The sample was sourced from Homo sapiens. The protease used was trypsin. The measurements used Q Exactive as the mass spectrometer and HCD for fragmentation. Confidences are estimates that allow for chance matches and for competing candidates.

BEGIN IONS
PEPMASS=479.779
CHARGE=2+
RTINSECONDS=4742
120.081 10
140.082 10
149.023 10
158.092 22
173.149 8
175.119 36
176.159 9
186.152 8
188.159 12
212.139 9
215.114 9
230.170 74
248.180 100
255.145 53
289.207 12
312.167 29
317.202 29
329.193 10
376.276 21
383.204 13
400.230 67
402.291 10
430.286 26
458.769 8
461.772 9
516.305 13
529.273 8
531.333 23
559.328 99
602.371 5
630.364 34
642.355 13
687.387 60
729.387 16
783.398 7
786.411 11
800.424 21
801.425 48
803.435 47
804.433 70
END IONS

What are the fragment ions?
m/z 175.119: y1 +R
m/z 329.193: y3 +GP
m/z 400.230: y4 +A
m/z 529.273: y5 +E
m/z 642.355: y6 +L
m/z 317.202: b1 +[TMT6plex]-S
m/z 430.286: b2 +L
m/z 559.328: b3 +E
m/z 630.364: b4 +A
m/z 687.387: b5 +G
m/z 158.092: y1-NH3
m/z 255.145: y2-NH3
m/z 312.167: y3-NH3
m/z 383.204: y4-NH3
m/z 289.207: a1
m/z 402.291: a2
m/z 531.333: a3
m/z 602.371: a4
m/z 230.170: whole tag

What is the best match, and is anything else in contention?
[TMT6plex]-SLEAGPR
Conf.: 0.99

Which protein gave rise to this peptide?
Apolipoprotein B receptor (APOBR, Q0VD83), residues 601 to 607.

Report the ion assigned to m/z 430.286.
It is b2 at m/z 430.286: the first 2 residues (SL), charge 1+.

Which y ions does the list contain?
y1, y3, y4, y5 and y6.